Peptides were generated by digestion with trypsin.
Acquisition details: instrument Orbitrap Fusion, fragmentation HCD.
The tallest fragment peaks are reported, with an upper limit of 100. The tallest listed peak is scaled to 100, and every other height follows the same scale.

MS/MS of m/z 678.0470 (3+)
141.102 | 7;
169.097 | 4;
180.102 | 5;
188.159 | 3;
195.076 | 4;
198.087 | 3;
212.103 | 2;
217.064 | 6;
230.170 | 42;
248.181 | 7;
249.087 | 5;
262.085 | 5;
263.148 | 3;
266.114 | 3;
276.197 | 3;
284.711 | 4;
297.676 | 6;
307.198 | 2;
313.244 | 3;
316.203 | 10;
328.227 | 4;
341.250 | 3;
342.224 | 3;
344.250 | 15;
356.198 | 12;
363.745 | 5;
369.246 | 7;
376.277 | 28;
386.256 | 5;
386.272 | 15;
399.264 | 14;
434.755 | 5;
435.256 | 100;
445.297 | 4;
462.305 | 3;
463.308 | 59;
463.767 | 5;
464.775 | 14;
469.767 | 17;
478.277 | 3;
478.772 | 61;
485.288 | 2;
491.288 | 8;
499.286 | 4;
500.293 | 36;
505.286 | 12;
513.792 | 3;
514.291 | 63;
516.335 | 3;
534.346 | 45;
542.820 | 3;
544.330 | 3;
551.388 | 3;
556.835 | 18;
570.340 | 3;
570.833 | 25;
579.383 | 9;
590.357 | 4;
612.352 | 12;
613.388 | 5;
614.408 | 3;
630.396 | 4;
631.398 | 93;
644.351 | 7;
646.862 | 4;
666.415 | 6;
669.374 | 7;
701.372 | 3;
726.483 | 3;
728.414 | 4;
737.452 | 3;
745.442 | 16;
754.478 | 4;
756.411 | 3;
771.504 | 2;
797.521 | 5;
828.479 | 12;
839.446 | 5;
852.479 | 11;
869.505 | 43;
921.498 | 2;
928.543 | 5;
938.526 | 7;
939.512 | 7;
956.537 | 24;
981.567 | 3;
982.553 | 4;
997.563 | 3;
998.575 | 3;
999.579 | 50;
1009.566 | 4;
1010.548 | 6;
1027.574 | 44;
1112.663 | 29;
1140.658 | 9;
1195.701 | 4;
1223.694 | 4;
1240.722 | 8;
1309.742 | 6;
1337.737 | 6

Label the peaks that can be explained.
b6^2+ 435.256
y4 631.398
b8^2+ 514.291
b7^2+ 478.772
y2 463.308
a8 999.579
y3 534.346
b8 1027.574
b6 869.505
whole tag 230.170
a9 1112.663
y1 376.277
b9^2+ 570.833
b7 956.537
b7-18^2+ 469.767
y5 745.442
b1 386.272
b8-18^2+ 505.286
y6-64 828.479
b6-17 852.479
y4^2+ 316.203
b9 1140.658
b3-17 579.383
b7-17 939.512
b10^2+ 644.351
internal PA-28 141.102
b7-18 938.526
b8-17 1010.548
b4-17 666.415
b11-64 1337.737
internal M(ox)N 262.085
a7 928.543
y4-18 613.388
internal PA 169.097
b10-64 1223.694
b5 754.478
y2-18 445.297
b8-18 1009.566
y5-17 728.414
b5-17 737.452
b11^2+ 701.372
b4^2+ 342.224
a5 726.483
y3-18 516.335
y4-18^2+ 307.198
internal NP 212.103

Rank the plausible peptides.
* (tmt)-RPISADSAIM(ox)NPASK(tmt) (secure, 99%)

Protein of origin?
Clathrin heavy chain 1 (Cltc, P11442), residues 64 to 78.

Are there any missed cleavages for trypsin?
There are none.